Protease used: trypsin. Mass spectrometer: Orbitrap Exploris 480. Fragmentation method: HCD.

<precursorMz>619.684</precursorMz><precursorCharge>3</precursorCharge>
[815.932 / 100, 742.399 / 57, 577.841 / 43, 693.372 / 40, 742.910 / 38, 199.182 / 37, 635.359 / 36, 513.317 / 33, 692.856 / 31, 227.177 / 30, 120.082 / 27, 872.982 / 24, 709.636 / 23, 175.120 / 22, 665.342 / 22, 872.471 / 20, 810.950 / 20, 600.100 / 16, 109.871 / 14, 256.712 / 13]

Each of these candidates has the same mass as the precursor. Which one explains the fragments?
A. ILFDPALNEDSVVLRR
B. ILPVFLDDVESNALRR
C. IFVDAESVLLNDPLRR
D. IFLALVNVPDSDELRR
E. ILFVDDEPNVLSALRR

Select E (ILFVDDEPNVLSALRR). Tally of matched b and y ions: 5 for A, 4 for B, 2 for C, 3 for D and 9 for E.

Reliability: high, 99%
What each peak is: 120.08 = immonium F | 175.12 = y1 | 199.18 = a2 | 227.18 = b2 | 513.32 = y9²⁺ | 577.84 = y10²⁺ | 635.36 = y11²⁺ | 692.86 = y12²⁺ | 742.40 = y13²⁺ | 815.93 = y14²⁺ | 872.47 = y15²⁺